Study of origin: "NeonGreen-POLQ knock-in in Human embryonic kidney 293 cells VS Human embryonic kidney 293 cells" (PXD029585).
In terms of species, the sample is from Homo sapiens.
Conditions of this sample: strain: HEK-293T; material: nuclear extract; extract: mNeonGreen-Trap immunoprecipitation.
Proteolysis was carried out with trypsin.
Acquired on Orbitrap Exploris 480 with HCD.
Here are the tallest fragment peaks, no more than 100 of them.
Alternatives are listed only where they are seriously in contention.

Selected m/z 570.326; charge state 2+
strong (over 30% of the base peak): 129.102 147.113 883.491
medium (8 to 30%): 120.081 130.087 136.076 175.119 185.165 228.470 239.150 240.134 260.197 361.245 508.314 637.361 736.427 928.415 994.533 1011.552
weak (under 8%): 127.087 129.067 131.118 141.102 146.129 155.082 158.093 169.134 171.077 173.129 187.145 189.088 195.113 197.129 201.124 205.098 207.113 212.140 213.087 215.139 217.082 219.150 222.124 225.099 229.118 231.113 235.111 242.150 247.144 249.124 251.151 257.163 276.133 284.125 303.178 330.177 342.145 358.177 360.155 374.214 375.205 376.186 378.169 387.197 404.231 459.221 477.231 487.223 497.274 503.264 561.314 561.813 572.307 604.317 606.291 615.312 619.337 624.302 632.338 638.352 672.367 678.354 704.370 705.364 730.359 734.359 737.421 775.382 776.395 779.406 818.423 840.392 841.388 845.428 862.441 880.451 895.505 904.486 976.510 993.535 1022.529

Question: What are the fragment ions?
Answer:
- 147.113: y1
- 260.197: y2
- 361.245: y3
- 508.314: y4
- 637.361: y5
- 736.427: y6
- 883.491: y7
- 1011.552: y8
- 257.163: b2
- 404.231: b3
- 632.338: b5
- 779.406: b6
- 880.451: b7
- 993.535: b8
- 497.274: b8^2+
- 129.102: y1-18
- 130.087: y1-17
- 619.337: y5-18
- 994.533: y8-17
- 239.150: b2-18
- 240.134: b2-17
- 387.197: b3-17
- 615.312: b5-17
- 862.441: b7-18
- 976.510: b8-17
- 561.813: precursor-17^2+
- 358.177: int. FVE-18
- 360.155: int. EFT-18
- 375.205: int. QFV
- 376.186: int. FVE
- 378.169: int. EFT
- 477.231: int. VEFT
- 120.081: Imm-F

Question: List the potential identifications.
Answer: KQFVEFTIK [firm]

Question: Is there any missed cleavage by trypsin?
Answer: 1, C-terminal to K1.

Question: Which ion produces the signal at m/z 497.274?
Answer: m/z 497.274 = b8^2+; the first 8 residues (KQFVEFTI), charge 2+.

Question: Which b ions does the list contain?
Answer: b2, b3, b5, b6, b7 and b8.